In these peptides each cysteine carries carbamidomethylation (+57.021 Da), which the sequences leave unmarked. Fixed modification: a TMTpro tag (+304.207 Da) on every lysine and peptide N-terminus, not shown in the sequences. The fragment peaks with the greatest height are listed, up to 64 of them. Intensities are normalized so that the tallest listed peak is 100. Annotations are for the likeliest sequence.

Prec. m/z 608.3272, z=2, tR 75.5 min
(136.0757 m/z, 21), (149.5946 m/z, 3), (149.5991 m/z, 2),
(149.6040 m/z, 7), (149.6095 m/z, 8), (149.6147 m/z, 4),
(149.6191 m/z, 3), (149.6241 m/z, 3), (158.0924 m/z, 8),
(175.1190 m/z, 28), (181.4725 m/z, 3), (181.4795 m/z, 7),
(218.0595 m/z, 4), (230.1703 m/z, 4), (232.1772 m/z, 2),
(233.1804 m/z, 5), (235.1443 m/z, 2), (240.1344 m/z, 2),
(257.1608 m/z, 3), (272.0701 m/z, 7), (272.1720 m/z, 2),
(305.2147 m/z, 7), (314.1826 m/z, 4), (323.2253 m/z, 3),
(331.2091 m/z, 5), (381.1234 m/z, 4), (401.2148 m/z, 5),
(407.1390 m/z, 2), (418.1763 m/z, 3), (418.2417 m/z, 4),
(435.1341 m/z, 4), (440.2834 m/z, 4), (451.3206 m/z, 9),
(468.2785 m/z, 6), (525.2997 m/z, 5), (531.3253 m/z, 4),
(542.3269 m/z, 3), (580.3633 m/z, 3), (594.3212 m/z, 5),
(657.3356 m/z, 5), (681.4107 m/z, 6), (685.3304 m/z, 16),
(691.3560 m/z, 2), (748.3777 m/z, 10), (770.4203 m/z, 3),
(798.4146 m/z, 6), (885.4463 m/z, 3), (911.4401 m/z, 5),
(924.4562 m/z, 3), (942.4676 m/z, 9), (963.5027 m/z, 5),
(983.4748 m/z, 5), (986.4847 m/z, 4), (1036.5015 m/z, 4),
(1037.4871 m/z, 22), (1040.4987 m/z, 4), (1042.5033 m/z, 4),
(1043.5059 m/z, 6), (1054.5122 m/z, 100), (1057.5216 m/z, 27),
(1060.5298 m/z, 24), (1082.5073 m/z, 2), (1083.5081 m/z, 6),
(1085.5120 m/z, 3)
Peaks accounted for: [(175.1190, "y1 +R"), (331.2091, "y3 +GV"), (418.2417, "y4 +S"), (531.3253, "y5 +L"), (691.3560, "y6 +C"), (748.3777, "y7 +G"), (468.2785, "b1 +Y"), (525.2997, "b2 +G"), (685.3304, "b3 +C"), (798.4146, "b4 +L"), (885.4463, "b5 +S"), (942.4676, "b6 +G"), (158.0924, "y1-NH3"), (257.1608, "y2-NH3"), (314.1826, "y3-NH3"), (401.2148, "y4-NH3"), (924.4562, "b6-H2O"), (440.2834, "a1"), (657.3356, "a3"), (770.4203, "a4"), (418.1763, "internal-GCLS"), (136.0757, "Imm-Y"), (305.2147, "tag ion")]
Putative peptide: YGCLSGVR (99%)
Modifications: only the fixed ones | Error: -0.3 ppm | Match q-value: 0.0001 | From protein: Protein RCC2 (Rcc2, Q8BK67) | Residues: 140-147 | Order not shown by the fragments: none

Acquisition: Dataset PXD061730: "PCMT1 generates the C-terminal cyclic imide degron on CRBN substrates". Species listed for the study: Homo sapiens and Mus musculus. Conditions of this sample: run type: fraction series; material: hippocampus; tmt channels: wild type and Crbn knockout mice (4 each); fraction: 14. The protein sample was treated with trypsin for digestion. Spectra from Orbitrap Eclipse, fragmentation method HCD.